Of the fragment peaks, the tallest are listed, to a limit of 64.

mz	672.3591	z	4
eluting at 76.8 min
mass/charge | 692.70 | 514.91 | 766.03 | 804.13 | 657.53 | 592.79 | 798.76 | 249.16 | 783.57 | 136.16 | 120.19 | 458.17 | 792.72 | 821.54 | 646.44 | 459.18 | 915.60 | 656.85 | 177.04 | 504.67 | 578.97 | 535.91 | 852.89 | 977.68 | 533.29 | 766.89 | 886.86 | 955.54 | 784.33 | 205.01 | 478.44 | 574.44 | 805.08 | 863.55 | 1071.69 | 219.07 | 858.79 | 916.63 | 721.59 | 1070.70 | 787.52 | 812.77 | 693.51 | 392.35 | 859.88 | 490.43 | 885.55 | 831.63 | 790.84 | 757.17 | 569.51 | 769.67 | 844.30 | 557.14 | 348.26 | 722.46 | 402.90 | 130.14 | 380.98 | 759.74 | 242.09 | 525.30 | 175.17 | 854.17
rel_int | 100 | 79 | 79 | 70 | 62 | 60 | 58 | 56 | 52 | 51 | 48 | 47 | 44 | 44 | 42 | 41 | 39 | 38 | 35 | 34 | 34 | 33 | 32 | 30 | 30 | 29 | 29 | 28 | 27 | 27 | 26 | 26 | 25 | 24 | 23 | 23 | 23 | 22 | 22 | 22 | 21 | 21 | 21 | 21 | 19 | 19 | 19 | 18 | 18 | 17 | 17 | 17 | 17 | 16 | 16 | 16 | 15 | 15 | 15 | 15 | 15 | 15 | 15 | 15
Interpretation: LYARPWQLQFAELDTAHLTGTVR 0.99
Modified residues: none
Monoisotopic mass: 2685.4027 Da
Matched intensity: 46%
Cleavages seen: 15 of 22
Protein: Sulfate ABC transporter ATP-binding protein (BK022_17275, A0A1S1NYA3)
Location: 277-299
Taxon: Methylorubrum extorquens
Precursor neutral mass: 2685.407 Da
Stretches of unproven order: Y2-A3, R4-W6, T15-A16, T19-V22
Peak labels: 120.19 = imm(F) | 136.16 = imm(Y) | 175.17 = y1 | 348.26 = b3 | 392.35 = y7++ | 478.44 = y9++ | 514.91 = b8++ | 533.29 = y5 | 535.91 = y10++ | 578.97 = b9++ | 592.79 = y11++ | 646.44 = y6 | 656.85 = y12++ | 692.70 = y13++ | 757.17 = y14-H2O++ | 766.03 = y14++ | 783.57 = y7 | 787.52 = b6 | 858.79 = y22+++ | 886.86 = y16++ | 915.60 = b7 | 916.63 = b7 isotope | 955.54 = y9 | 1070.70 = y10

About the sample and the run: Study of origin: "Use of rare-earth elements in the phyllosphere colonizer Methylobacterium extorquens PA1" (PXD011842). Taxon: Methylorubrum extorquens PA1. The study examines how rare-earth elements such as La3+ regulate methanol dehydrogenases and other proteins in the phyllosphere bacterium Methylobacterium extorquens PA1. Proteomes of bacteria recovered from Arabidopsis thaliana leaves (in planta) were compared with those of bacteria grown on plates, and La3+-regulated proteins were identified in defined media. Recorded for this sample: strain: PA1; material: bacterial cells. Protease used: trypsin. Fragmentation was carried out by HCD, with Orbitrap Fusion as the instrument. MS2 resolution: low (0.5 m/z tolerance).